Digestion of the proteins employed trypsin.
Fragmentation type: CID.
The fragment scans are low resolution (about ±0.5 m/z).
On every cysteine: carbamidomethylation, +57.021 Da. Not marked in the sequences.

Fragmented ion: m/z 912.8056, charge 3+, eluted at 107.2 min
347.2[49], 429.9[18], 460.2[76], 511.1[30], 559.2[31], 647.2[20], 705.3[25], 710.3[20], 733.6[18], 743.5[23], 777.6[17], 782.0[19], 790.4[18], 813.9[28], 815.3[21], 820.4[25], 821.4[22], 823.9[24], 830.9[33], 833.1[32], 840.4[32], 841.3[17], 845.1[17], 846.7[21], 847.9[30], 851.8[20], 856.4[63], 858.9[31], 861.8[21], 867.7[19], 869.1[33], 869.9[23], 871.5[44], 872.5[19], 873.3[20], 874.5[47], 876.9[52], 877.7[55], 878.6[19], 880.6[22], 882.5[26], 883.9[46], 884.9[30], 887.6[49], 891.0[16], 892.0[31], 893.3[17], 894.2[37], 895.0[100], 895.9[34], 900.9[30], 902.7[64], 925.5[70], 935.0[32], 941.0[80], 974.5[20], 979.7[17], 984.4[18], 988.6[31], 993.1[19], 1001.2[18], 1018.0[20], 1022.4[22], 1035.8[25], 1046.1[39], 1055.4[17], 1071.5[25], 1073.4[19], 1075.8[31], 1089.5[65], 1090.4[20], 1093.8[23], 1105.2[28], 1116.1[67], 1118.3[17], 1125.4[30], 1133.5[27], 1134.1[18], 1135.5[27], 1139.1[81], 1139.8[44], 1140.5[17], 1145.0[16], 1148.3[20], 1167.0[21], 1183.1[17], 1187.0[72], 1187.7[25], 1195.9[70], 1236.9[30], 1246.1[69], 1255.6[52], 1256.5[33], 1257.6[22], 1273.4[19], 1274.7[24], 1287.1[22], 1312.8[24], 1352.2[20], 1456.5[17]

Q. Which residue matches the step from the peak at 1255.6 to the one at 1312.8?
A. Delta = 57.2; match: glycine (G) (residue mass 57.0).

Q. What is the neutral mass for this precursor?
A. Result 2735.395 Da; calc: (m/z − 1.00728) × 3.

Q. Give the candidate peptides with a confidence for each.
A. DAGDAVTLLQSLAGSTFDSSQLVLTAR [confident]

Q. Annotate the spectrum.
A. 1139.1 -> b23++ | 941.0 -> y18++ | 460.2 -> y4+ | 925.5 -> b19++ | 1195.9 -> b24++ | 1246.1 -> b25++ | 1089.5 -> y10+ | 856.4 -> b9+ | 876.9 -> y17++ | 1255.6 -> b13+ | 347.2 -> y3+ | 887.6 -> y8+ | 1256.5 -> b13+ isotope | 559.2 -> y5+ | 1071.5 -> b11+ | 1312.8 -> b14+ | 1090.4 -> y10+ isotope | 974.5 -> y9+

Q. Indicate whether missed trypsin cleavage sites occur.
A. None were missed.

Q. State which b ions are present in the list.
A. b9, b11, b13, b14, b19, b23, b24 and b25.

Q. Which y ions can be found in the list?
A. y3, y4, y5, y8, y9, y10, y17 and y18.

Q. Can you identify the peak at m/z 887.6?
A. The ion at m/z 887.6 is y8+, corresponding to the last 8 residues (SQLVLTAR), charge 1+.